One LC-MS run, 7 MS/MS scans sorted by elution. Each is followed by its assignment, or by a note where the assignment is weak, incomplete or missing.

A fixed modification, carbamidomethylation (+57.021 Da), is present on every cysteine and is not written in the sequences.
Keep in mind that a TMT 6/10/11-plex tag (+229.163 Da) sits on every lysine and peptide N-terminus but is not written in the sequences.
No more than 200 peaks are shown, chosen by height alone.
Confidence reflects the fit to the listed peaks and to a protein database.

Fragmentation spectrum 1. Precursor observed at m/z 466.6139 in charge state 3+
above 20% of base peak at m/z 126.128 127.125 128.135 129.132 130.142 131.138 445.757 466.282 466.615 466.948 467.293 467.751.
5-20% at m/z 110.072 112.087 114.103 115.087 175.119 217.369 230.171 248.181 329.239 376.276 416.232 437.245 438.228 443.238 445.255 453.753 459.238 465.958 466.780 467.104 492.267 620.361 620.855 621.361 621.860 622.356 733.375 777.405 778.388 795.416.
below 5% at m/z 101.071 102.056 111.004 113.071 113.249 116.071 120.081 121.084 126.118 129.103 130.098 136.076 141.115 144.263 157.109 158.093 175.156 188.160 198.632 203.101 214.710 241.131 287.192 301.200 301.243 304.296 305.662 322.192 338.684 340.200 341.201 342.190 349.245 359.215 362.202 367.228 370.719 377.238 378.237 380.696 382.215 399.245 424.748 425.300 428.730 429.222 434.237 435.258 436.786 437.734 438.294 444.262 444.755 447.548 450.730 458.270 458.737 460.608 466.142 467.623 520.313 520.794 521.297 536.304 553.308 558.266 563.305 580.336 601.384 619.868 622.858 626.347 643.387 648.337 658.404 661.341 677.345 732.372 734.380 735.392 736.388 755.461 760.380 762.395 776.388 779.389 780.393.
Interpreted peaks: 466.615 -> parent+++; 466.948 -> parent+++ M+1; 129.132 -> tag reporter; 127.125 -> tag reporter; 128.135 -> tag reporter; 126.128 -> tag reporter; 131.138 -> tag reporter; 130.142 -> tag reporter; 230.171 -> cleaved tag; 112.087 -> imm(R-NH3); 376.276 -> y1+; 755.461 -> y5+; 626.347 -> b3-NH3+; 322.192 -> b3++; 359.215 -> b1+; 520.313 -> y7++; 378.237 -> y5++; 301.200 -> y3++; 101.071 -> imm(Q); 126.118 -> tag reporter; 362.202 -> b4-NH3++; 601.384 -> y3+; 658.404 -> y4+; 643.387 -> b3+; 460.608 -> parent-H2O+++; 102.056 -> imm(E); 370.719 -> b4++
Possible sequences: {"EQRPGPQK": 0.45, "other": 0.55}

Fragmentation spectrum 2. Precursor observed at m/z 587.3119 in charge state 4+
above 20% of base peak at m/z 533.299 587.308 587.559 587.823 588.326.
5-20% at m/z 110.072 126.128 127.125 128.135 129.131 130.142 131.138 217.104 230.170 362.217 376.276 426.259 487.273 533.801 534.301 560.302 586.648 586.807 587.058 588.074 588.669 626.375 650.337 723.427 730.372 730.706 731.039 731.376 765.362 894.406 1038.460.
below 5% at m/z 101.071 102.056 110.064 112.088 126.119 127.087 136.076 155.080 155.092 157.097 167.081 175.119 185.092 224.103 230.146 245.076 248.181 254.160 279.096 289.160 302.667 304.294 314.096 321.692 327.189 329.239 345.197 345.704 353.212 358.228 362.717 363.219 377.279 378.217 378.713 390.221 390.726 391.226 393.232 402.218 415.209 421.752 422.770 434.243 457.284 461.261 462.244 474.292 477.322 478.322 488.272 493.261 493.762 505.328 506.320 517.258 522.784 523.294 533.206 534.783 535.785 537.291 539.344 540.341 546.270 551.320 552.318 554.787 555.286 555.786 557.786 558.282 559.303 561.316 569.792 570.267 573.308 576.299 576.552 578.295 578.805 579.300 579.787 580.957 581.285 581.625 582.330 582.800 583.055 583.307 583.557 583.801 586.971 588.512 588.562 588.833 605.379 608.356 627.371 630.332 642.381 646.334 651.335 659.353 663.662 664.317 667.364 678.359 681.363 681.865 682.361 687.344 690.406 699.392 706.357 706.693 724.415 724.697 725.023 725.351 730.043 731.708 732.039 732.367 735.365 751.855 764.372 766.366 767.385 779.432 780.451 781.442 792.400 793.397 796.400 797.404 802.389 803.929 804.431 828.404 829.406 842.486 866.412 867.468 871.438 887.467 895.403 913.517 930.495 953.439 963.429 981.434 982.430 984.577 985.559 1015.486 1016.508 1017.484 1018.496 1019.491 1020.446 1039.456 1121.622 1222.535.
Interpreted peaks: no assignments
Possible sequences: unidentified

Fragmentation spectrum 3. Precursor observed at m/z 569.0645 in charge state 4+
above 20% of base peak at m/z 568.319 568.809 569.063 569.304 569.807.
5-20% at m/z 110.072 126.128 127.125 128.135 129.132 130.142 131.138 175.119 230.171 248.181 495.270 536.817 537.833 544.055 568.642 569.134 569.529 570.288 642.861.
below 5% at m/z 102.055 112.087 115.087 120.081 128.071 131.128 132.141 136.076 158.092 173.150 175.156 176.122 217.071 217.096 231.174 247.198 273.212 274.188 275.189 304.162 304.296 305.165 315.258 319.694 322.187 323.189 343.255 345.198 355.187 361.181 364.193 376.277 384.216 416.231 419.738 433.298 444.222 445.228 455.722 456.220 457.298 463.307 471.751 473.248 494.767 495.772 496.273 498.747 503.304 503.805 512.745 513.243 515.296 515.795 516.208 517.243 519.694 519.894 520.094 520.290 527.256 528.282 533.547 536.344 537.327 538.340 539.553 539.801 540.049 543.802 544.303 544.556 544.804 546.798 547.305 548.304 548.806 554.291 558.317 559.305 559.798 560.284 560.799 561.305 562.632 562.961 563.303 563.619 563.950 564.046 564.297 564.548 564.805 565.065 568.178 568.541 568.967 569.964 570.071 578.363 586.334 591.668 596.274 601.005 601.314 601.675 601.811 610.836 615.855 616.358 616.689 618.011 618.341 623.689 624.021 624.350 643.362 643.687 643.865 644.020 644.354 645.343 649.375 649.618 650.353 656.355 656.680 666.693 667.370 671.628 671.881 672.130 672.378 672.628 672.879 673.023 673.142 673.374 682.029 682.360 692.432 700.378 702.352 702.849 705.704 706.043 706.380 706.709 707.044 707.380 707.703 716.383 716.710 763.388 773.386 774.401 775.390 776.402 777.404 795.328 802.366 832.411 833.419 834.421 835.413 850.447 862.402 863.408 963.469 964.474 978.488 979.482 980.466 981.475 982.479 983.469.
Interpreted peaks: 569.063 -> parent++++; 131.138 -> tag reporter; 495.270 -> b5++; 129.132 -> tag reporter; 127.125 -> tag reporter; 126.128 -> tag reporter; 130.142 -> tag reporter; 642.861 -> y9++; 128.135 -> tag reporter; 230.171 -> cleaved tag; 175.119 -> y1+; 536.817 -> y7++; 643.362 -> y9++ M+1; 345.198 -> b1+; 601.314 -> b7++; 495.772 -> b5++ M+1; 643.687 -> y13+++; 601.005 -> b10+++; 473.248 -> y4+; 645.343 -> int. GDKD; 643.865 -> y9++ M+2; 158.092 -> y1-NH3+; 700.378 -> y10++; 112.087 -> imm(R-NH3); 102.055 -> imm(E); 543.802 -> b6++; 644.020 -> y13+++ M+1; 496.273 -> b5++ M+2; 644.354 -> y13+++ M+2; 456.220 -> y4-NH3+; 586.334 -> y11+++; 517.243 -> b3+; 601.811 -> b7++ M+1; 132.141 -> tag reporter M+1; 176.122 -> y1+ M+1; 231.174 -> cleaved tag M+1
Possible sequences: {"N[Deamidated]GDKDPDLKEPSNR": 0.99}
Modifications: deamidation on N1 | Elemental formula: C88[13C]12H164N23[15N]3O33

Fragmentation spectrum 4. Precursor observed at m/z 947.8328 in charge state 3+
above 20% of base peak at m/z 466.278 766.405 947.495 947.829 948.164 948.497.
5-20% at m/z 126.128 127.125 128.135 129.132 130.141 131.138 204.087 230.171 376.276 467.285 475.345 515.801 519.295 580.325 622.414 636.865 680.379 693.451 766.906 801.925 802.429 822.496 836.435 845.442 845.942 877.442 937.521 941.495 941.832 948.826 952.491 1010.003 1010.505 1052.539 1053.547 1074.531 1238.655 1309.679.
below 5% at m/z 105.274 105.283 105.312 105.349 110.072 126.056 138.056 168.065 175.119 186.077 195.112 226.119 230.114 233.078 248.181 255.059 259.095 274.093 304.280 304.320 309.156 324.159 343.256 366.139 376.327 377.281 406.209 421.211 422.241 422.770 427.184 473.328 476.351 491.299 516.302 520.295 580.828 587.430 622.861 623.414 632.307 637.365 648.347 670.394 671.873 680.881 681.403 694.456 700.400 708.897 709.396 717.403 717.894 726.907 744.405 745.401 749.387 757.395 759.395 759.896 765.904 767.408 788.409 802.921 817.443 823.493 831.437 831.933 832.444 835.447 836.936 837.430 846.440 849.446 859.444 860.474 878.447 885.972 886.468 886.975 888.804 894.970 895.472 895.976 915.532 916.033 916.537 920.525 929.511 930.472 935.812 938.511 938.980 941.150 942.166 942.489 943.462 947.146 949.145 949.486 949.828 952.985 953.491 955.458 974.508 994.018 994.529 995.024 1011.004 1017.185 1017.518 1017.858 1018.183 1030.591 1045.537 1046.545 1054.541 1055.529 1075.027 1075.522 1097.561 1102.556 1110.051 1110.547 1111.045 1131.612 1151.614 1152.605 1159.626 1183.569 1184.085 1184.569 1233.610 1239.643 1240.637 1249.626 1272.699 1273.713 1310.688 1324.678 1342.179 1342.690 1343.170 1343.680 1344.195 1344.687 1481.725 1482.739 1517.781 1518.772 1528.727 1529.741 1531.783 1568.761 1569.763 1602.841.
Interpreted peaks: 947.495 -> parent+++; 948.497 -> parent+++ M+3; 947.829 -> parent+++ M+1; 766.405 -> b10++; 948.164 -> parent+++ M+2; 1052.539 -> y7+; 376.276 -> y1+; 766.906 -> b10++ M+1; 515.801 -> b5++; 801.925 -> b11++; 622.414 -> y3+; 475.345 -> y2+; 845.442 -> b12++; 636.865 -> b7++; 693.451 -> y4+; 802.429 -> b11++ M+1; 128.135 -> tag reporter; 1053.547 -> y7+ M+1; 230.171 -> cleaved tag; 130.141 -> tag reporter; 845.942 -> b12++ M+1; 126.128 -> tag reporter; 580.325 -> b6++; 131.138 -> tag reporter; 127.125 -> tag reporter; 129.132 -> tag reporter; 1010.003 -> b15++; 952.491 -> b14++; 937.521 -> y6+; 822.496 -> y5+; 680.379 -> b8++; 1010.505 -> b15++ M+1; 836.435 -> b12-H2O++; 941.832 -> parent-H2O+++ M+1; 1238.655 -> y9+; 1074.531 -> b16++; 941.495 -> parent-H2O+++; 1309.679 -> y10+; 1151.614 -> y8+; 1075.027 -> b16++ M+1; 767.408 -> b10++ M+2; 1110.547 -> b17++ M+1; 885.972 -> b13-H2O++; 637.365 -> b7++ M+1; 516.302 -> b5++ M+1; 952.985 -> b14++ M+1; 1110.051 -> b17++; 580.828 -> b6++ M+1; 886.468 -> b13-H2O++ M+1; 694.456 -> y4+ M+1; 942.166 -> parent-H2O+++ M+2; 836.936 -> b12-H2O++ M+1; 895.472 -> b13++ M+1; 846.440 -> b12++ M+2; 894.970 -> b13++; 377.281 -> y1+ M+1; 1481.725 -> y12+; 1030.591 -> b5+; 623.414 -> y3+ M+1; 823.493 -> y5+ M+1; 1310.688 -> y10+ M+1; 1568.761 -> y13+; 422.770 -> b3++; 708.897 -> b9++; 1054.541 -> y7+ M+2; 680.881 -> b8++ M+1; 1183.569 -> b18++; 1011.004 -> b15++ M+2; 953.491 -> b14++ M+2; 1075.522 -> b16++ M+2; 1159.626 -> b6+; 886.975 -> b13-H2O++ M+2; 1569.763 -> y13+ M+1; 1272.699 -> b7+; 1111.045 -> b17++ M+2; 476.351 -> y2+ M+1; 1482.739 -> y12+ M+1; 709.396 -> b9++ M+1; 1273.713 -> b7+ M+1; 1531.783 -> b10+; 1602.841 -> b11+; 757.395 -> b10-H2O++; 671.873 -> b8-NH3++; 895.976 -> b13++ M+2; 587.430 -> b1+
Possible sequences: {"KQEADELSGDASVDDEAFVK as its M+1 isotope": 0.99}
Modifications: only the fixed ones | Elemental formula: C114[13C]12H201N26[15N]3O44

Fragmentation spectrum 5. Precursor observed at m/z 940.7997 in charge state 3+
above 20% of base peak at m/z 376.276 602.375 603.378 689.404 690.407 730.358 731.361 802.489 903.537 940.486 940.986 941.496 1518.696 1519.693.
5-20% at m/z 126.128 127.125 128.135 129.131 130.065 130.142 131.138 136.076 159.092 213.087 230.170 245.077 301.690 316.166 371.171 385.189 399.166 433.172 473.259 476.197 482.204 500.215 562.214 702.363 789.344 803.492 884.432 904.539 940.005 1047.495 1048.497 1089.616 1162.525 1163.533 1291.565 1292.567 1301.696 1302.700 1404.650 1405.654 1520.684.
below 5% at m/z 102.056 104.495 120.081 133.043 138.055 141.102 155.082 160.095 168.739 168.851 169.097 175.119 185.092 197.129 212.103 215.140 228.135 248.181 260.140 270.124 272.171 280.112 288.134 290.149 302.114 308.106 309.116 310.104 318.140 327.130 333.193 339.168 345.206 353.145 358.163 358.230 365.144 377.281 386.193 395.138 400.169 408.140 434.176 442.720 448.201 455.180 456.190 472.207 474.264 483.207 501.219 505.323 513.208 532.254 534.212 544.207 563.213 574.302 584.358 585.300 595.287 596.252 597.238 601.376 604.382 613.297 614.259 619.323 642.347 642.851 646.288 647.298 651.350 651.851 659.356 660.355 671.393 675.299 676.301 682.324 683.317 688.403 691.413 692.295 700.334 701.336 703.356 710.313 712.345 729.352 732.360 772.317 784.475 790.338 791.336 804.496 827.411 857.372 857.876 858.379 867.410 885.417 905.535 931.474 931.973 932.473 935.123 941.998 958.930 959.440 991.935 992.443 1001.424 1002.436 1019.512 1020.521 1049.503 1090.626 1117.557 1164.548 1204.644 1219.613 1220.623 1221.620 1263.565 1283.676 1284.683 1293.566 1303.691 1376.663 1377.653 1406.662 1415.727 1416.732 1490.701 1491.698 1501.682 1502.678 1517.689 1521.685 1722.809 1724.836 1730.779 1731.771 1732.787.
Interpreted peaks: 602.375 -> y3+; 730.358 -> b4+; 689.404 -> y4+; 1518.696 -> b11+; 802.489 -> y5+; 1519.693 -> b11+ M+1; 731.361 -> b4+ M+1; 903.537 -> y6+; 603.378 -> y3+ M+1; 690.407 -> y4+ M+1; 376.276 -> y1+; 1301.696 -> y9+; 1291.565 -> b9+; 433.172 -> int. PGYD; 213.087 -> int. PD; 562.214 -> int. PGYDE; 159.092 -> imm(W); 1404.650 -> b10+; 1047.495 -> b7+; 1162.525 -> b8+; 1302.700 -> y9+ M+1; 399.166 -> int. PDW; 130.142 -> tag reporter; 904.539 -> y6+ M+1; 803.492 -> y5+ M+1; 1520.684 -> b11+ M+2; 473.259 -> b2+; 1405.654 -> b10+ M+1; 884.432 -> b6+; 131.138 -> tag reporter; 127.125 -> tag reporter; 1292.567 -> b9+ M+1; 128.135 -> tag reporter; 230.170 -> cleaved tag; 1089.616 -> y7+; 129.131 -> tag reporter; 126.128 -> tag reporter; 136.076 -> imm(Y); 500.215 -> int. PDWT; 1048.497 -> b7+ M+1; 1163.533 -> b8+ M+1; 301.690 -> y3++; 702.363 -> a4+; 245.077 -> int. DE; 1090.626 -> y7+ M+1; 505.323 -> y2+; 732.360 -> b4+ M+2; 1406.662 -> b10+ M+2; 212.103 -> int. NP; 691.413 -> y4+ M+2; 700.334 -> int. PDWTLS; 327.130 -> int. NPD; 651.350 -> y9++; 675.299 -> int. PGYDEL; 604.382 -> y3+ M+2; 563.213 -> int. PGYDE M+1; 358.230 -> b1+; 1415.727 -> y10+; 434.176 -> int. PGYD M+1; 1730.779 -> b13+; 1731.771 -> b13+ M+1; 642.347 -> y9-H2O++; 228.135 -> int. LN; 1204.644 -> y8+; 1293.566 -> b9+ M+2; 377.281 -> y1+ M+1; 185.092 -> int. SP; 804.496 -> y5+ M+2; 1521.685 -> b11+ M+3; 472.207 -> int. DELN; 1283.676 -> y9-H2O+; 1376.663 -> a10+; 1416.732 -> y10+ M+1; 712.345 -> b4-H2O+; 474.264 -> b2+ M+1; 501.219 -> int. PDWT M+1; 1490.701 -> a11+; 613.297 -> int. PDWTL; 671.393 -> y4-H2O+; 905.535 -> y6+ M+2; 155.082 -> int. PG; 1491.698 -> a11+ M+1; 288.134 -> int. WT; 651.851 -> y9++ M+1; 345.206 -> y4++; 358.163 -> int. DEL; 1049.503 -> b7+ M+2; 784.475 -> y5-H2O+; 102.056 -> imm(E); 701.336 -> int. PDWTLS M+1; 270.124 -> int. WT-H2O; 408.140 -> int. YDE; 584.358 -> y3-H2O+; 400.169 -> int. PDW M+1; 160.095 -> imm(W) M+1; 642.851 -> y9-H2O++ M+1; 827.411 -> b5+; 1284.683 -> y9-H2O+ M+1; 574.302 -> a3+; 1263.565 -> a9+; 867.410 -> b6-NH3+; 215.140 -> int. TL; 513.208 -> int. NPDW; 676.301 -> int. PGYDEL M+1; 302.114 -> int. DW; 260.140 -> int. WT-CO; 197.129 -> int. TL-H2O; 1732.787 -> b13+ M+2
Possible sequences: {"QDEQPGYDELNPDWTLSPEK as its M+1 isotope": 0.99}
Modifications: only the fixed ones | Elemental formula: C119[13C]8H189N27[15N]2O43

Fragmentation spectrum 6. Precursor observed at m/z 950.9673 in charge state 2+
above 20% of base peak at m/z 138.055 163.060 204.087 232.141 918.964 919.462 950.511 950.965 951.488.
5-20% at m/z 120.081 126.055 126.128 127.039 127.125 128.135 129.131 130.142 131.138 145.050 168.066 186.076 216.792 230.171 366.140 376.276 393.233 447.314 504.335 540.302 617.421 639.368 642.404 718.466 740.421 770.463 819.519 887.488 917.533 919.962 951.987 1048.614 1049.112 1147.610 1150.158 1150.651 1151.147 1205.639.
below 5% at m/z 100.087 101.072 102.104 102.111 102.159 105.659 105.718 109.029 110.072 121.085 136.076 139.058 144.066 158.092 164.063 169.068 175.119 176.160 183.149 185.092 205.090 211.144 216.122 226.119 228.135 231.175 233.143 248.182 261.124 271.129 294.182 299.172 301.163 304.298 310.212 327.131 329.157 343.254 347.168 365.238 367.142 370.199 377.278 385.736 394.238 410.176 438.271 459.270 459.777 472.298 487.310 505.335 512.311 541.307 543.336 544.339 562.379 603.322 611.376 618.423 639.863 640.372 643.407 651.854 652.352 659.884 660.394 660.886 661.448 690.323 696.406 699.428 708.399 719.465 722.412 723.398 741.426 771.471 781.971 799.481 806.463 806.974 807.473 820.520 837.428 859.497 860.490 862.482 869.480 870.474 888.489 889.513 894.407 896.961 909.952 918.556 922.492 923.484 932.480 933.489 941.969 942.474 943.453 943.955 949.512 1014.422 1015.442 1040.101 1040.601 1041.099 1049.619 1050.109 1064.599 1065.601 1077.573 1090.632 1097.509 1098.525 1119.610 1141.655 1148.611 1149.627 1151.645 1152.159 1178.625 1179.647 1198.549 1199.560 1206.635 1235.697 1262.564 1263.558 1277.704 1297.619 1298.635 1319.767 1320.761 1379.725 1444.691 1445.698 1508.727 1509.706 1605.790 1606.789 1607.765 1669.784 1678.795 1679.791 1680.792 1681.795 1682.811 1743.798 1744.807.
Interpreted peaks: 918.964 -> parent-CH4SO++; 919.462 -> parent-CH4SO++ M+1; 232.141 -> y2+; 950.965 -> parent++; 230.171 -> cleaved tag; 639.368 -> b3+; 130.142 -> tag reporter; 131.138 -> tag reporter; 129.131 -> tag reporter; 128.135 -> tag reporter; 887.488 -> b5+; 127.125 -> tag reporter; 126.128 -> tag reporter; 393.233 -> b1+; 740.421 -> b4+; 540.302 -> b2+; 919.962 -> parent-CH4SO++ M+2; 120.081 -> imm(F); 1147.610 -> b7+; 175.119 -> y1+; 869.480 -> b5-H2O+; 888.489 -> b5+ M+1; 1444.691 -> y12-CH4SO+; 347.168 -> y3+; 1198.549 -> y10-CH4SO+; 365.238 -> a1+; 741.426 -> b4+ M+1; 640.372 -> b3+ M+1; 1605.790 -> b11-CH4SO+; 1148.611 -> b7+ M+1; 1097.509 -> y9-CH4SO+; 859.497 -> a5+; 512.311 -> a2+; 722.412 -> b4-H2O+; 233.143 -> y2+ M+1; 1297.619 -> y11-CH4SO+; 1445.698 -> y12-CH4SO+ M+1; 1199.560 -> y10-CH4SO+ M+1; 1119.610 -> a7+; 1606.789 -> b11-CH4SO+ M+1; 136.076 -> imm(Y); 1262.564 -> y10+; 329.157 -> y3-H2O+; 541.307 -> b2+ M+1; 394.238 -> b1+ M+1; 611.376 -> a3+; 690.323 -> y6-CH4SO+; 231.175 -> cleaved tag M+1; 158.092 -> y1-NH3+; 1669.784 -> b11+; 121.085 -> imm(F) M+1; 1263.558 -> y10+ M+1
Possible sequences: {"YFVTFPYPYM[Oxidation]N[Deamidated]GR": 0.90, "YFVTFPYP[Oxidation]YMN[Deamidated]GR": 0.10}
Modifications: oxidation on M10 and deamidation on N11 | Elemental formula: C89[13C]4H126N17[15N]O23S

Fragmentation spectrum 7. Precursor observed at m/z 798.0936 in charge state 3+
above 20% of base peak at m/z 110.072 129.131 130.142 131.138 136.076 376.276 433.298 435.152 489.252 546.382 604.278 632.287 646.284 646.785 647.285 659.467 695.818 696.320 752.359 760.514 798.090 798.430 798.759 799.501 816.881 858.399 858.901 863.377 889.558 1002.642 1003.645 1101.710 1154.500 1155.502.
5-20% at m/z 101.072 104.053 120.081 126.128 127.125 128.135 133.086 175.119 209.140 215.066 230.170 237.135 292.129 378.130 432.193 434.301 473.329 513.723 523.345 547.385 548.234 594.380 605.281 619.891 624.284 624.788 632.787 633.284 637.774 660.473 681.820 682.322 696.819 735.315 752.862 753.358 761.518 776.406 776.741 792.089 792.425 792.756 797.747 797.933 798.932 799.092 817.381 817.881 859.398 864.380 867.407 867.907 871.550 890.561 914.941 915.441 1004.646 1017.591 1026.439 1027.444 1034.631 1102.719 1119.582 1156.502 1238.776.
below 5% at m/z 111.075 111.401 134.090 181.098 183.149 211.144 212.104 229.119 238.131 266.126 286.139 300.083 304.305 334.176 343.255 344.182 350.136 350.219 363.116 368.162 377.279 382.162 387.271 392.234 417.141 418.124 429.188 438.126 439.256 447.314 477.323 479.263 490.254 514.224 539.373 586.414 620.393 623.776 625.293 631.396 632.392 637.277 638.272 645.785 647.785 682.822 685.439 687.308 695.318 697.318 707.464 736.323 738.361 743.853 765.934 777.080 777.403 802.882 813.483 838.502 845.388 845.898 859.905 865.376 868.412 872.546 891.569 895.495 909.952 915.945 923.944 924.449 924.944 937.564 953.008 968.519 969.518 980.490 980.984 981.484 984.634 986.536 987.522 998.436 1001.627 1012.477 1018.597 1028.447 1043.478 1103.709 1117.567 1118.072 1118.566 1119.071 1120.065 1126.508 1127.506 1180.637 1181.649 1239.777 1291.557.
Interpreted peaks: 646.284 -> b9++; 110.072 -> imm(H); 1002.642 -> y7+; 433.298 -> y2+; 546.382 -> y3+; 646.785 -> b9++ M+1; 695.818 -> b10++; 1154.500 -> b8+; 798.430 -> parent+++ M+1; 889.558 -> y6+; 798.090 -> parent+++; 696.320 -> b10++ M+1; 760.514 -> y5+; 1003.645 -> y7+ M+1; 136.076 -> imm(Y); 863.377 -> b6+; 376.276 -> y1+; 1155.502 -> b8+ M+1; 752.359 -> b11++; 798.759 -> parent+++ M+2; 659.467 -> y4+; 858.399 -> b13-H2O++; 647.285 -> b9++ M+2; 604.278 -> b4+; 816.881 -> b12++; 1101.710 -> y8+; 858.901 -> b13-H2O++ M+1; 489.252 -> b3+; 131.138 -> tag reporter; 130.142 -> tag reporter; 129.131 -> tag reporter; 128.135 -> tag reporter; 890.561 -> y6+ M+1; 752.862 -> b11++ M+1; 126.128 -> tag reporter; 230.170 -> cleaved tag; 127.125 -> tag reporter; 1026.439 -> b7+; 817.381 -> b12++ M+1; 696.819 -> b10++ M+2; 761.518 -> y5+ M+1; 547.385 -> y3+ M+1; 434.301 -> y2+ M+1; 867.407 -> b13++; 864.380 -> b6+ M+1; 867.907 -> b13++ M+1; 1102.719 -> y8+ M+1; 859.398 -> b13-H2O++ M+2; 792.425 -> parent-H2O+++ M+1; 735.315 -> b5+; 237.135 -> int. HV; 1156.502 -> b8+ M+2; 101.072 -> imm(Q); 1004.646 -> y7+ M+2; 914.941 -> b14-H2O++; 1027.444 -> b7+ M+1; 292.129 -> int. QY; 915.441 -> b14-H2O++ M+1; 753.358 -> b11++ M+2; 209.140 -> int. HV-CO; 637.774 -> b9-NH3++; 817.881 -> b12++ M+2; 799.092 -> parent+++ M+3; 1238.776 -> y9+; 104.053 -> imm(M); 792.089 -> parent-H2O+++; 660.473 -> y4+ M+1; 792.756 -> parent-H2O+++ M+2; 605.281 -> b4+ M+1; 871.550 -> y6-H2O+; 619.891 -> y9++; 638.272 -> b9-NH3++ M+1; 1126.508 -> a8+; 377.279 -> y1+ M+1; 980.490 -> b15++; 1239.777 -> y9+ M+1; 915.945 -> b14-H2O++ M+2; 687.308 -> b10-NH3++; 980.984 -> b15++ M+1; 697.318 -> b10++ M+3; 924.449 -> b14++ M+1; 891.569 -> y6+ M+2; 865.376 -> b6+ M+2; 923.944 -> b14++; 490.254 -> b3+ M+1; 620.393 -> y9++ M+1; 984.634 -> y7-H2O+; 350.219 -> int. HVI; 868.412 -> b13++ M+2; 647.785 -> b9++ M+3; 111.075 -> imm(H) M+1; 736.323 -> b5+ M+1; 637.277 -> b9-H2O++; 1291.557 -> b9+; 344.182 -> int. IET; 429.188 -> int. YQH; 924.944 -> b14++ M+2; 479.263 -> int. HVIE; 872.546 -> y6-H2O+ M+1; 1028.447 -> b7+ M+2; 266.126 -> int. QH; 743.853 -> b11-NH3++; 1127.506 -> a8+ M+1; 981.484 -> b15++ M+2; 859.905 -> b13-H2O++ M+3; 238.131 -> int. QH-CO
Possible sequences: {"GSN[Deamidated]DMQYQHVIETLIGK": 0.95}
Modifications: deamidation on N3 | Elemental formula: C99[13C]8H172N24[15N]2O33S

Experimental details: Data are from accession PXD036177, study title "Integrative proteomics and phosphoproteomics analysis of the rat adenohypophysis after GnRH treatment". Sample origin: Rattus norvegicus. Experimental condition: material: adenohypophysis; multiplexed conditions: negative control and GnRH (gonadorelin) treated. The enzyme used for digestion was trypsin. Fragmentation: HCD; instrument: Q Exactive HF.